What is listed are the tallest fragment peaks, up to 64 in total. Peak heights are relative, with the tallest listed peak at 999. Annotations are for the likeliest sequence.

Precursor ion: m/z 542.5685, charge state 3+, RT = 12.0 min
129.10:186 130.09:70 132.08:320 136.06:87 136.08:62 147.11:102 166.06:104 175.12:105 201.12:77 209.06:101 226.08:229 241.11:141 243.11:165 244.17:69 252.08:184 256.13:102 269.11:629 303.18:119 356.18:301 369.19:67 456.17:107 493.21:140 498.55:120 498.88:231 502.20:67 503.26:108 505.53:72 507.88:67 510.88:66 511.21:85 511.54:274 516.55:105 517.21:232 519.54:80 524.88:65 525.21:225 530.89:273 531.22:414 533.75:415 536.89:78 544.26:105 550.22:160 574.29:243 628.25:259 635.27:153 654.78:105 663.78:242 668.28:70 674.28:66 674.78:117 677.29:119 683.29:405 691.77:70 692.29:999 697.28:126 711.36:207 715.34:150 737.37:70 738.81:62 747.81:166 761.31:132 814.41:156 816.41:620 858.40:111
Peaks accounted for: y1 (147.11); y2 (244.17); y12^2 (550.22); y14^2 (635.27); y15^2 (663.78); y16^2 (692.29); b2 (243.11); y1-H2O (129.10); y1-NH3 (130.09); y15-H2O^2 (654.78); y16-H2O^2 (683.29); y17-NH3^2 (747.81); b2-NH3 (226.08); precursor-NH3^3 (536.89)
Proposed sequence: NQGGGLSSSGAGEGQGPK, carrying a calcium ion in place of two protons (+37.947 Da) at an undetermined site (40%)

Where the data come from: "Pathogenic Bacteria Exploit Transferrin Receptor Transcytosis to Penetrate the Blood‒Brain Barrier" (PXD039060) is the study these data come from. The sample derives from Homo sapiens. Sample details: strain: HBMEC (human brain microvascular endothelial cells). The protein sample was treated with trypsin for digestion. The mass spectrometer used was Q Exactive HF, with HCD as the fragmentation method.